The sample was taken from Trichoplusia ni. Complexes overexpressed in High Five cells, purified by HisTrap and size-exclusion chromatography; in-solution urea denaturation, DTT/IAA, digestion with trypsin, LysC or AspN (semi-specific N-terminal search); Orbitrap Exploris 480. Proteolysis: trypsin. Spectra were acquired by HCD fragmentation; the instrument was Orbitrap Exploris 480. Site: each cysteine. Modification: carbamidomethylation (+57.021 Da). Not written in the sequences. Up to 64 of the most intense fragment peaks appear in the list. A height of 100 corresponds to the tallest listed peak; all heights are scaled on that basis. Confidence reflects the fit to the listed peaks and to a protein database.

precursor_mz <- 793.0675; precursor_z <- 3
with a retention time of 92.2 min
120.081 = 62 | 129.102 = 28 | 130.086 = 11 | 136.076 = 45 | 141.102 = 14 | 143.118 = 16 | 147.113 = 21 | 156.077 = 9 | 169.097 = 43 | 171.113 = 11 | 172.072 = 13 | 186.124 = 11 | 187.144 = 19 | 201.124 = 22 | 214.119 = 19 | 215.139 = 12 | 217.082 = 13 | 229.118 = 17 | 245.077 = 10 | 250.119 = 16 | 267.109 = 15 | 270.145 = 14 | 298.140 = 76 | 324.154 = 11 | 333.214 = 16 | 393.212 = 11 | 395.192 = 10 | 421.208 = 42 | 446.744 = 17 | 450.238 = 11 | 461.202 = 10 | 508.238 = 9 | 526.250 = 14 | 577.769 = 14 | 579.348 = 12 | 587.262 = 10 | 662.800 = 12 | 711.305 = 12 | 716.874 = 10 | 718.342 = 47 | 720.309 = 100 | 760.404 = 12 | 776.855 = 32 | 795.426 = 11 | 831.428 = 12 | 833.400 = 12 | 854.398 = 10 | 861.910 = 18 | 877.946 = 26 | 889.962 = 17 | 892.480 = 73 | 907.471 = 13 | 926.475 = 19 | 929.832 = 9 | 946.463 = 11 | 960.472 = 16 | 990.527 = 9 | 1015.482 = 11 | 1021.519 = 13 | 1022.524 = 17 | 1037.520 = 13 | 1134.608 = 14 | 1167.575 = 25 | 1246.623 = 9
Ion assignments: y1 +K = 147.113 | y3 +SV = 333.214 | y5 +FV = 579.348 | y7 +TD = 795.426 | y8 +P = 892.480 | y8^2 = 446.744 | y9 +E = 1021.519 | y10 +L = 1134.608 | y16^2 = 877.946 | y17^2 +P = 926.475 | b2 +VE = 229.118 | b5 +PAE = 526.250 | y1-18 = 129.102 | y1-17 = 130.086 | y11-17 = 1246.623 | b5-18 = 508.238 | a2 = 201.124 | internal EPA = 298.140 | internal EPP = 324.154 | internal PAEP = 395.192 | internal EPPP = 421.208 | internal PTDF = 461.202 | imm F = 120.081
Matches: {"VEPAEPPPEPAELEPTDFVSVK": "confident"}
PTMs: none | Chemical formula: C108H165N23O37 | Mass error: +2.9 ppm | Share of listed intensity explained: 42% | Precursor neutral mass: 2376.181 Da